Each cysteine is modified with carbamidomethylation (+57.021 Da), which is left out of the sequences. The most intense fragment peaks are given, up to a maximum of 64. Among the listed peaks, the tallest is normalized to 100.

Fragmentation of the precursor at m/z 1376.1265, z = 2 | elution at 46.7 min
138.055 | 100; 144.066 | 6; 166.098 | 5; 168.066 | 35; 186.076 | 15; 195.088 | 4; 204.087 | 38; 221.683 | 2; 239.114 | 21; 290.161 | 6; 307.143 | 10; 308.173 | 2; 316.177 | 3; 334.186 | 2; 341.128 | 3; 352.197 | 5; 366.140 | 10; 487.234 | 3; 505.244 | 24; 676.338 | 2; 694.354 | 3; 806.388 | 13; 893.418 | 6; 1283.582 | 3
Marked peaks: 307.143 = y2, 505.244 = y4, 806.388 = y7, 893.418 = y8, 1283.582 = y11, 239.114 = b2, 352.197 = b3, 694.354 = b7, 487.234 = y4-H2O, 334.186 = b3-H2O, 676.338 = b7-H2O
Rank 1: HTIVGADSVQCYHFGWSPGFPTCK (high, 90%)
Modified residues: only the fixed ones | Chemical formula: C124H175N33O35S2 | Mass error: +0.5 ppm | Explained intensity: 29% | Precursor neutral mass: 2750.238 Da | Order taken from the database: H1-T2, V4-D7, S8-H13, F14-W16, P18-F20, P21-T22, C23-K24

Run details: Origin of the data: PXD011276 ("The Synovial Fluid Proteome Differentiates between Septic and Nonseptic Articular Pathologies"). The sample was taken from Equus caballus. Recorded for this sample: material: synovial fluid; health: healthy; collection: post mortem, abattoir; extract: ProteoMiner low-abundance protein enrichment, on-bead tryptic digest. Protein digestion was performed with trypsin. Instrument | Q Exactive.